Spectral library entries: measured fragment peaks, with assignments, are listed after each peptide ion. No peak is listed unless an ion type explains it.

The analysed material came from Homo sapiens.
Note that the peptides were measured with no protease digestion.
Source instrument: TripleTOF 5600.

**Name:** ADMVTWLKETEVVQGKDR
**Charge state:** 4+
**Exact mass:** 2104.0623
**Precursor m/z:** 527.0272
mass: 302.169 i: 341 label: y5^2+
mass: 475.264 i: 546 label: y4
mass: 586.284 i: 609 label: y5-NH3
mass: 603.328 i: 822 label: y5
mass: 640.342 i: 334 label: y16^3+
mass: 678.677 i: 452 label: y17^3+
mass: 702.396 i: 315 label: y6
mass: 794.415 i: 353 label: y13^2+
mass: 844.940 i: 479 label: y14^2+
mass: 894.472 i: 971 label: y15^2+
mass: 1160.576 i: 398 label: y10
mass: 1688.898 i: 999 label: y14
Probability correct: 0.99

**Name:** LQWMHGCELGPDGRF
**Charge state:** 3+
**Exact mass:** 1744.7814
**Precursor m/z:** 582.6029
mass: 110.072 i: 540 label: immonium H
mass: 242.152 i: 254 label: b2
mass: 379.214 i: 496 label: y3
mass: 493.205 i: 178 label: b8^2+
mass: 494.239 i: 230 label: y4
mass: 591.287 i: 579 label: y5
mass: 594.276 i: 282 label: y11^2+
mass: 648.319 i: 999 label: y6
mass: 752.834 i: 293 label: y13^2+
mass: 761.398 i: 246 label: y7
mass: 808.335 i: 281 label: y14-NH3^2+
mass: 985.405 i: 466 label: b8
mass: 1050.471 i: 468 label: y10
mass: 1098.469 i: 260 label: b9
mass: 1187.529 i: 159 label: y11
mass: 1614.676 i: 217 label: y14-H2O
mass: 1632.680 i: 174 label: y14
Probability correct: 0.99

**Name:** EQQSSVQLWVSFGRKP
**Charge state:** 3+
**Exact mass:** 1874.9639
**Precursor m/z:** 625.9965
mass: 120.083 i: 310 label: immonium F
mass: 240.096 i: 629 label: b2-H2O
mass: 258.105 i: 211 label: b2
mass: 315.168 i: 221 label: int(SVQ)
mass: 368.161 i: 322 label: b3-H2O
mass: 604.361 i: 422 label: y5
mass: 658.869 i: 251 label: y11^2+
mass: 691.390 i: 989 label: y6
mass: 702.396 i: 434 label: y12^2+
mass: 745.914 i: 487 label: y13^2+
mass: 790.449 i: 716 label: y7
mass: 809.938 i: 490 label: y14^2+
mass: 865.453 i: 269 label: y15-NH3^2+
mass: 976.543 i: 999 label: y8
mass: 1089.633 i: 371 label: y9
mass: 1199.657 i: 213 label: y10-H2O
mass: 1217.675 i: 814 label: y10
mass: 1600.869 i: 316 label: y14-H2O
Probability correct: 0.99

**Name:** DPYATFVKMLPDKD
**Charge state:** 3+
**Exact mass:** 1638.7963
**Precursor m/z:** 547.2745
mass: 120.078 i: 405 label: immonium F
mass: 136.074 i: 281 label: immonium Y
mass: 213.083 i: 549 label: b2
mass: 373.228 i: 208 label: int(KML)
mass: 377.163 i: 377 label: y3
mass: 447.180 i: 215 label: b4
mass: 474.223 i: 999 label: y4
mass: 587.308 i: 492 label: y5
mass: 597.304 i: 582 label: y10^2+
mass: 677.296 i: 345 label: b6-H2O
mass: 714.369 i: 477 label: y12^2+
mass: 794.384 i: 246 label: b7
mass: 846.443 i: 260 label: y7
mass: 922.454 i: 257 label: b8
mass: 945.507 i: 518 label: y8
mass: 1148.601 i: 226 label: b10-H2O
mass: 1166.591 i: 279 label: b10
mass: 1246.641 i: 429 label: b11-NH3
mass: 1264.662 i: 575 label: y11
mass: 1427.707 i: 922 label: y12
Probability correct: 0.99